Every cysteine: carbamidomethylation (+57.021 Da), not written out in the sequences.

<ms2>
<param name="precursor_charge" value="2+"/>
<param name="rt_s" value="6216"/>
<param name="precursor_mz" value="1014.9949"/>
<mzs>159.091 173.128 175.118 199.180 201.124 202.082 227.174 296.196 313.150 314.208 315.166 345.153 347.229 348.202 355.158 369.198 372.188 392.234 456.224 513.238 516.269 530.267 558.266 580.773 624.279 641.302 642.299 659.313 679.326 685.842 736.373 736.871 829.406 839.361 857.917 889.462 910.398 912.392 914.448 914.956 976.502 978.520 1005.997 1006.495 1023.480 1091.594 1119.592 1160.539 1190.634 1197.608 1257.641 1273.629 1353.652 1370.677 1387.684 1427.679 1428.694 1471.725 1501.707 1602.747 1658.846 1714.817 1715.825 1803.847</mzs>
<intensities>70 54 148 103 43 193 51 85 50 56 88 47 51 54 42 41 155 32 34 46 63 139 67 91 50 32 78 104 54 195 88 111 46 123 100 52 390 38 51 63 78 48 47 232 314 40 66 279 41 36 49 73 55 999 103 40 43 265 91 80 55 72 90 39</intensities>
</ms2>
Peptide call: SNLGWTPLHLACYFGHR
Confidence in the match: almost certain
Modified residues: only the fixed ones
Theoretical neutral mass: 2027.9788 Da
Matched intensity: 70%
Bond coverage: 14 of 16
Species: Homo sapiens
Neutral mass: 2027.975 Da
Marked peaks: y1 = 175.118; y3 = 369.198; y4 = 516.269; y5 = 679.326; y6 = 839.361; y7 = 910.398; y8 = 1023.480; y9 = 1160.539; y9^2+ = 580.773; y10 = 1273.629; y11 = 1370.677; y11^2+ = 685.842; y12 = 1471.725; y12^2+ = 736.373; y13^2+ = 829.406; y14 = 1714.817; y14^2+ = 857.917; b2 = 202.082; b3 = 315.166; b4 = 372.188; b5 = 558.266; b6 = 659.313; b10 = 1119.592; b11 = 1190.634; y11-17 = 1353.652; b4-17 = 355.158; b6-18 = 641.302; a10 = 1091.594; precursor-18^2+ = 1005.997; internal GWT = 345.153; internal PLH = 348.202; W immonium = 159.091; y12^2+ isotope = 736.871; y14 isotope = 1715.825

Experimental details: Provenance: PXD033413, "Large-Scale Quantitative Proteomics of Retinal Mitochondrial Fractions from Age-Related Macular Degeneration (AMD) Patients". Taxon: Homo sapiens. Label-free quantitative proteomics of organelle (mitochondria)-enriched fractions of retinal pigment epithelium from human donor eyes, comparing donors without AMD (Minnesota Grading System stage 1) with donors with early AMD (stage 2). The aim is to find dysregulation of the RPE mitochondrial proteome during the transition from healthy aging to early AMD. Recorded for this sample: material: retinal pigment epithelium, organelle-enriched fraction; clinical group: early AMD (Minnesota Grading System stage 2). Proteolysis: trypsin. What were the spectra measured on? Orbitrap Fusion Lumos.